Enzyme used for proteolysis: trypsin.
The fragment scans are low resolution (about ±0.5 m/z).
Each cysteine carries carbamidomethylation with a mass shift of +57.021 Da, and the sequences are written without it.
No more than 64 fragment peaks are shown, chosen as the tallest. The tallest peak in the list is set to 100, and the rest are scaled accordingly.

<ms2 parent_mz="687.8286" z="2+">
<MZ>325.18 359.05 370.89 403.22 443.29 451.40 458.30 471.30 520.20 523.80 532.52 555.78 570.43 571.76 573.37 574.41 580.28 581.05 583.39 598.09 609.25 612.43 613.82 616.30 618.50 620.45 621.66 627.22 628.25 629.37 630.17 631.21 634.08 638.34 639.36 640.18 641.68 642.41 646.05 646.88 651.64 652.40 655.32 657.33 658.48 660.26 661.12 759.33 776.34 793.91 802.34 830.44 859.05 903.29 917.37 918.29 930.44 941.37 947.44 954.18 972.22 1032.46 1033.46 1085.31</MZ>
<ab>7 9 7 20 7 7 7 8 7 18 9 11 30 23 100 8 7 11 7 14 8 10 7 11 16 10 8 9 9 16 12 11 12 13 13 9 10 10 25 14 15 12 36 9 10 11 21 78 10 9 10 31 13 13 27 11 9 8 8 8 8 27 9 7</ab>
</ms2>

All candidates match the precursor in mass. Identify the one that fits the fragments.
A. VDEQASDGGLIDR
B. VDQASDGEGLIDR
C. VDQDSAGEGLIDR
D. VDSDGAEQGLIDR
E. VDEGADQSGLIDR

Candidate C. b and y ions with a match: 10 for A, 11 for B, 14 for C, 10 for D and 10 for E.

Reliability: high
Peaks accounted for: {"b3-H2O": 325.18, "y3": 403.22, "b4": 458.30, "y5": 573.37, "y5 isotope": 574.41, "b6": 616.30, "y12++": 638.34, "b7-H2O": 655.32, "y7": 759.33, "b8": 802.34, "y8": 830.44, "y9": 917.37, "y9 isotope": 918.29, "y10": 1032.46, "y10 isotope": 1033.46}